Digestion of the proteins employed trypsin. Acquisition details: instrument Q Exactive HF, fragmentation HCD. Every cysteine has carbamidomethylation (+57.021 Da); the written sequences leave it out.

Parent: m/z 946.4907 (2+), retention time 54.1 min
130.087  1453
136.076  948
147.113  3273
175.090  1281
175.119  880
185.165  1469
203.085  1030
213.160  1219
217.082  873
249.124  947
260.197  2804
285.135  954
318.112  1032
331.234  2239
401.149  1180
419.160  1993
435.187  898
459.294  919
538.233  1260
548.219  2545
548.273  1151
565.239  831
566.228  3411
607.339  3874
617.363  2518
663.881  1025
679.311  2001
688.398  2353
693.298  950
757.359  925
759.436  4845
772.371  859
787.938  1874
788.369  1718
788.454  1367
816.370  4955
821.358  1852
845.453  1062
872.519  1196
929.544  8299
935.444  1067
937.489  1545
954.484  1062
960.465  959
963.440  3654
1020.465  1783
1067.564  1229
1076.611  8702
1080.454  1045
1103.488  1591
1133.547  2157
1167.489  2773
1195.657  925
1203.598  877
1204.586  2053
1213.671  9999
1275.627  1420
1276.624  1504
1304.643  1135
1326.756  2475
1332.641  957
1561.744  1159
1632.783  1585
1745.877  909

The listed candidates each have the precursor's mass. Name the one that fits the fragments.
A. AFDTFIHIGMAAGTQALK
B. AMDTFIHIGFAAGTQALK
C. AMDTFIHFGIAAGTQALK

C, peptide AMDTFIHFGIAAGTQALK.

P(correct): 0.99
Peak labels: 130.087 y1-17 | 147.113 y1 | 175.090 a2 | 203.085 b2 | 217.082 int. DT | 249.124 int. TF | 260.197 y2 | 285.135 int. HF | 318.112 b3 | 331.234 y3 | 401.149 b4-18 | 419.160 b4 | 459.294 y4 | 538.233 a5 | 548.219 b5-18 | 566.228 b5 | 607.339 y12(2+) | 617.363 y6 | 663.881 y13(2+) | 679.311 b6 | 688.398 y7 | 759.436 y8 | 772.371 b15-18(2+) | 787.938 y15(2+) | 816.370 b7 | 845.453 y16(2+) | 872.519 y9 | 929.544 y10 | 935.444 a8 | 937.489 precursor-18(2+) | 963.440 b8 | 1020.465 b9 | 1076.611 y11 | 1133.547 b10 | 1195.657 y12-18 | 1204.586 b11 | 1213.671 y12 | 1275.627 b12 | 1276.624 b12 M+1 | 1304.643 a13 | 1326.756 y13 | 1332.641 b13 | 1561.744 b15 | 1632.783 b16 | 1745.877 b17